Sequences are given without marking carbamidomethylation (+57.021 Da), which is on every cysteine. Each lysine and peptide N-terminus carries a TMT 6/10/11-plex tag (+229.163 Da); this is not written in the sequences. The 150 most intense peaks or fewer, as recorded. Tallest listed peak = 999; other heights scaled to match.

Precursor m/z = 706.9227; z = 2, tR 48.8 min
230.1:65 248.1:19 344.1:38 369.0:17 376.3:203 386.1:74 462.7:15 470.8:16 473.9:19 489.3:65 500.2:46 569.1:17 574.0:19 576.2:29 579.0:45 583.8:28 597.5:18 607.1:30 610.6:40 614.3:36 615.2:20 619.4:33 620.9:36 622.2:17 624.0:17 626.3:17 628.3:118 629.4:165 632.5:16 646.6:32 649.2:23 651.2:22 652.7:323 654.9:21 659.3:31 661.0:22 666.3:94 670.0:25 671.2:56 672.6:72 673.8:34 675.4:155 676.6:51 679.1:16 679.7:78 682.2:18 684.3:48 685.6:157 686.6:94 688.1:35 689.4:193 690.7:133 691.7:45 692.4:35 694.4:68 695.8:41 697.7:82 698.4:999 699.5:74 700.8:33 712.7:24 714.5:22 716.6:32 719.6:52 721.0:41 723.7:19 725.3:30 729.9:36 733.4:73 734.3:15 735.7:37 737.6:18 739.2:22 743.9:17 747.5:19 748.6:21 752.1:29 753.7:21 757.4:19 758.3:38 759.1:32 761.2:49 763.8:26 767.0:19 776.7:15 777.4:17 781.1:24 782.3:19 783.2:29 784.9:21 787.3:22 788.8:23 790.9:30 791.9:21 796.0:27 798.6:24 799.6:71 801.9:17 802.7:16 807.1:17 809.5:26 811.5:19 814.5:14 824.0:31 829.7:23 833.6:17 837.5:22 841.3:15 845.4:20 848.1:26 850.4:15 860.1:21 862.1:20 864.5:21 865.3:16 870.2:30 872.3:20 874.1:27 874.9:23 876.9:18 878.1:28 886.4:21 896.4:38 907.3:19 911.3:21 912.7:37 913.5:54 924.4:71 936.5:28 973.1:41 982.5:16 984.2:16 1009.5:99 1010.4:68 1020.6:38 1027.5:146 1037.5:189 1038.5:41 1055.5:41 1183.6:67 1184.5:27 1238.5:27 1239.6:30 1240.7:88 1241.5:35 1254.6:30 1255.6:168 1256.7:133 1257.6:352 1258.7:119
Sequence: RNNFYIK
ID confidence: 98%
Also possible: none close
Calculated mass: 1411.8342 Da
Explained intensity: 14%
Bond coverage: 5 of 6
Species: Homo sapiens
Neutral mass: 1411.831 Da
Peak labels: y1 at 376.3 | y2 at 489.3 | y5 at 913.5 | y6 at 1027.5 | b1 at 386.1 | b2 at 500.2 | b3 at 614.3 | b5 at 924.4 | b6 at 1037.5 | a6 or y6-18 at 1009.5 | precursor-18^2 at 697.7 | b6 iso1 at 1038.5

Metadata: The biological source of the sample is Homo sapiens. The sample was digested using trypsin. Acquisition: CID on Orbitrap Fusion. Fragment masses are of low resolution, good to about 0.5 m/z.